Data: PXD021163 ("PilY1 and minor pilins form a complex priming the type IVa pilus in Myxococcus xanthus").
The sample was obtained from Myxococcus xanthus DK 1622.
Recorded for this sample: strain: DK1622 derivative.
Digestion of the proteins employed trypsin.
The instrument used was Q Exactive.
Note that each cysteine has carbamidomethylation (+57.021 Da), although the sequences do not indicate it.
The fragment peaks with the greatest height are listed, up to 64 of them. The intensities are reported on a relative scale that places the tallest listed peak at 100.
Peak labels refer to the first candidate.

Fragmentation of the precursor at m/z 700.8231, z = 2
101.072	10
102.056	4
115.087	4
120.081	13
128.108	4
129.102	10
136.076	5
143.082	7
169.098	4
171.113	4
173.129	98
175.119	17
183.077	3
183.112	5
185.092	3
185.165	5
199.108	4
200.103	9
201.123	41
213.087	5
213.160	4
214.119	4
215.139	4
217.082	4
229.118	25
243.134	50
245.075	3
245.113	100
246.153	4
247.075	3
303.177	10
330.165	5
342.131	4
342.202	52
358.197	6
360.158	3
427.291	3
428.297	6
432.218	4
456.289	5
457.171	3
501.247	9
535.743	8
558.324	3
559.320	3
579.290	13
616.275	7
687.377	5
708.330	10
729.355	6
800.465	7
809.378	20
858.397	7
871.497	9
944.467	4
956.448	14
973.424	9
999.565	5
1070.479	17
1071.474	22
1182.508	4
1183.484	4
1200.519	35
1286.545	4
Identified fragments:
175.119	y1+ +R
303.177	y2+ +Q
432.218	y3+ +E
579.290	y4+ +F
708.330	y5+ +E
809.378	y6+ +T
956.448	y7+ +F
1071.474	y8+ +D
1200.519	y9+ +E
201.123	b2+ +TV
330.165	b3+ +E
1182.508	y9-H2O+
1183.484	y9-NH3+
183.112	b2-H2O+
173.129	a2+
217.082	int. ED-CO
229.118	int. VE
245.075	int. ED
101.072	imm. Q
102.056	imm. E
120.081	imm. F
Assignment: TVEDFTEFEQR
Reliability: almost certain
Other contenders: n/a
Mods: none; Error: +4.3 ppm; Intensity explained: 46%; Bond coverage: 9 of 10; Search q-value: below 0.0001; Measured neutral mass: 1399.632 Da; Stretches of unproven order: T1-V2